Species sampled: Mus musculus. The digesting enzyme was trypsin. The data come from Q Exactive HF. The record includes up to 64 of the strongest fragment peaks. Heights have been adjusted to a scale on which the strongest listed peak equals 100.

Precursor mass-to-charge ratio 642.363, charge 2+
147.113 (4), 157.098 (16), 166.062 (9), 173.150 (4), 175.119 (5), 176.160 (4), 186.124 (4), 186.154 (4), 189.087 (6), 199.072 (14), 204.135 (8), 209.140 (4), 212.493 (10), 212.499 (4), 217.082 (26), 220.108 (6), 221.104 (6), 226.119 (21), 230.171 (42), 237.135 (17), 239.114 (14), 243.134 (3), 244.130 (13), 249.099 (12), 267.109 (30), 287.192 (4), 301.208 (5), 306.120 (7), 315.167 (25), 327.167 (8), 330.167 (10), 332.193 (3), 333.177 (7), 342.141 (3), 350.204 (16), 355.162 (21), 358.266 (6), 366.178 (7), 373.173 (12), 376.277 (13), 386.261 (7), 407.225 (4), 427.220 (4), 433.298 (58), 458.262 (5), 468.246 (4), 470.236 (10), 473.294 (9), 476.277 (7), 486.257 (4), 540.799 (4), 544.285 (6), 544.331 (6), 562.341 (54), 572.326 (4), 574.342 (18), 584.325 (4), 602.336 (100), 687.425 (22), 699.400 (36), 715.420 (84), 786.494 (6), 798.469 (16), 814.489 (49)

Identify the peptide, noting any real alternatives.
GVSEIVHEGK(+229.16) (very strong, 99%)

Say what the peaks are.
* 157.098 = b_2
* 226.119 = b_3-H2O
* 230.171 = tag ion
* 244.130 = b_3
* 330.167 = int SEI
* 355.162 = b_4-H2O
* 358.266 = y_1-H2O
* 366.178 = int VHE
* 373.173 = b_4
* 376.277 = y_1
* 433.298 = y_2
* 458.262 = a_5
* 468.246 = b_5-H2O
* 486.257 = b_5
* 544.331 = y_3-H2O
* 562.341 = y_3
* 699.400 = y_4
* 798.469 = y_5

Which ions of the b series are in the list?
b2, b3, b4 and b5.

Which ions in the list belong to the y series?
y1, y2, y3, y4 and y5.

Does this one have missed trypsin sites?
No.